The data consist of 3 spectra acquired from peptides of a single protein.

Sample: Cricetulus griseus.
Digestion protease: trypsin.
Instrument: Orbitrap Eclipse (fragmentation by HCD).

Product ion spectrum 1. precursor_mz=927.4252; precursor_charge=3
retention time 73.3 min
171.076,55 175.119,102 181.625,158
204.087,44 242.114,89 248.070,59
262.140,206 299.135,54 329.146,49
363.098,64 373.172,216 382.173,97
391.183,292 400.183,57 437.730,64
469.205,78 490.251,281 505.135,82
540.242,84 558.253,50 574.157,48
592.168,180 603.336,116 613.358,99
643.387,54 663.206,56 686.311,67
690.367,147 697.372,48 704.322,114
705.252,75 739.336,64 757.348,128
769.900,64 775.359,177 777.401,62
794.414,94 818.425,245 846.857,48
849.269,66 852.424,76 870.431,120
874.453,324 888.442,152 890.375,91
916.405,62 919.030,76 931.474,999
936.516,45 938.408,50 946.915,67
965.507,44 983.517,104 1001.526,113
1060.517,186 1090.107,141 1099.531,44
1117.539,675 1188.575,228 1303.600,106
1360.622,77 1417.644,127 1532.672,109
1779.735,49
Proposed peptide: TSASASAQALLSC(+57.02)DGGDAGEGPSSLVEDK (confidence 99%)
Annotation:
931.47: y9
1117.54: y11
874.45: y8
391.18: y3
490.25: y4
1188.58: y12
373.17: y3-H2O
262.14: y2
1060.52: y10
775.36: b9
888.44: b10
690.37: y6
757.35: b9-H2O
1417.64: y15
870.43: b10-H2O
603.34: y5
704.32: b8
1001.53: b11
1532.67: y16
1303.60: y13
983.52: b11-H2O
890.38: y18^2
242.11: b3-H2O
1360.62: y14
686.31: b8-H2O
946.92: y19^2
363.10: internal SC(+57.02)D
437.73: y8^2
777.40: y7
248.07: internal SC(+57.02)
400.18: b5-H2O
171.08: b2-H2O
938.41: y19-NH3^2
558.25: b7-H2O
329.15: b4-H2O
1779.74: y18
846.86: y17^2
1099.53: y11-H2O

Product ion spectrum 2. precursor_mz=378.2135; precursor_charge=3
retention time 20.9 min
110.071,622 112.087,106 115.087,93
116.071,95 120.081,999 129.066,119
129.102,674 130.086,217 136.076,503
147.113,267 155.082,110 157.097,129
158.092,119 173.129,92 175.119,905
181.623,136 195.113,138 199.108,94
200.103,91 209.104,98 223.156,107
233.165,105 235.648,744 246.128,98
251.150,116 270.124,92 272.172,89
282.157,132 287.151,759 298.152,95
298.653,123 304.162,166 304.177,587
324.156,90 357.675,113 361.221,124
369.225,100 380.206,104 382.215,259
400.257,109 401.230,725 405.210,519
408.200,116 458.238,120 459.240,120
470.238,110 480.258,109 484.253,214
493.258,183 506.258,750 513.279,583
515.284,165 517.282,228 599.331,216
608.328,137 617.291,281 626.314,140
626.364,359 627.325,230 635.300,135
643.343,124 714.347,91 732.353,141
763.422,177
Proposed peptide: VGAAAHLGSPPR (confidence 99%)
Annotation:
175.12: y1
129.10: a2
110.07: Imm-H
513.28: y5
626.36: y6
382.22: y7^2
517.28: y11^2
763.42: y7
157.10: b2
158.09: y1-NH3
480.26: y10-NH3^2
112.09: Imm-R-NH3
369.23: y3
200.10: internal GAA
272.17: y2
Further peaks fit a co-eluting peptide: FRPPETTER, 3+, precursor 378.20. Ions: y2 304.16, b2 304.18, b3 401.23, y3 405.21, y4 506.26, b5 627.33, y5 635.30, y6 732.35

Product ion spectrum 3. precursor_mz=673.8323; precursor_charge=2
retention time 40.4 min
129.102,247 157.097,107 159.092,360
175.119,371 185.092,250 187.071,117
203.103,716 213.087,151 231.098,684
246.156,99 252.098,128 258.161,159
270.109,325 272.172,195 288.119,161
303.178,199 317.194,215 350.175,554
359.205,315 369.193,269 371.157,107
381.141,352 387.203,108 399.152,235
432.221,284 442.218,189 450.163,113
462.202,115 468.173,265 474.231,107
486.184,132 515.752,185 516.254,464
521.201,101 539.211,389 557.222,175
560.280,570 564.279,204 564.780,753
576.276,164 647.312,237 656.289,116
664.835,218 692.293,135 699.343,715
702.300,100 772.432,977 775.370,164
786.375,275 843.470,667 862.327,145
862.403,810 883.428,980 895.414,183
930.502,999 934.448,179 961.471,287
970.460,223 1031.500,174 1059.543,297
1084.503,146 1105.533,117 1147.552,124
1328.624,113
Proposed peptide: EGTESAVLQDAAR (confidence 99%)
Annotation:
930.50: y9
772.43: y7
843.47: y8
560.28: y5
175.12: y1
270.11: b3-H2O
1059.54: y10
432.22: y4
399.15: b4-H2O
317.19: y3
557.22: b6-H2O
288.12: b3
486.18: b5-H2O
187.07: b2
656.29: b7-H2O
246.16: y2
Further peaks fit a co-eluting peptide: VTWVSQASADQR, 2+, precursor 674.34. Ions: y2 303.18, b3 387.20, y5 576.28, y6 647.31, y7 775.37, y8 862.40, y9 961.47, y10 1147.55

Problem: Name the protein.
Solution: ATP-dependent RNA helicase (Ddx24, A0A8C2LMX8).

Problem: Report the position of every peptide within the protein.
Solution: VGAAAHLGSPPR (318-329), EGTESAVLQDAAR (330-342), TSASASAQALLSCDGGDAGEGPSSLVEDK (351-379).

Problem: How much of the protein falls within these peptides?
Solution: A total of 54 of 889 residues (6%).